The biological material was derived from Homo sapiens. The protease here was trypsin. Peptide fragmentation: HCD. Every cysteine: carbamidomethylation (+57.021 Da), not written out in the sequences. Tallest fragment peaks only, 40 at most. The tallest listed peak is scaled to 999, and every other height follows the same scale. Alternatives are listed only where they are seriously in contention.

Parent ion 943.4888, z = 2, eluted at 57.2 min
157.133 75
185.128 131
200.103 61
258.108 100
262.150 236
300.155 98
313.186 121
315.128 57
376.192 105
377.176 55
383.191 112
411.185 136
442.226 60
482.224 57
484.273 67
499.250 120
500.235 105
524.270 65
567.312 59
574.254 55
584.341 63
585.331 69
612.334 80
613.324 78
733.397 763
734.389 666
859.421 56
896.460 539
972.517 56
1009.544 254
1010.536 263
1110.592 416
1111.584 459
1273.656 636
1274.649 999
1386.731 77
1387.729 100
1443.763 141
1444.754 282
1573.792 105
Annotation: y2 262.150; y3 376.192; y6 733.397; y7 896.460; y8 1009.544; y9 1110.592; y10 1273.656; y11 1386.731; y12 1443.763; b2 185.128; b3 313.186; b4 442.226; b5 499.250; b6 612.334; b5-NH3 482.224; b8-NH3 859.421; a2 157.133; a6 584.341; int. AQ 200.103; int. QE 258.108; int. EGI 300.155; int. QEG 315.128; y10 M+1 1274.649; y11 M+1 1387.729
Sequences that fit:
#1 LAQEGIYTLYPFINSR isolated at M+1, 90%
Modified residues: none
Molecular formula: C88H133N21O25
Explained intensity: 67%
Species: Homo sapiens
Order not fixed by the main ion series: L1-A2, P11-I13, S15-R16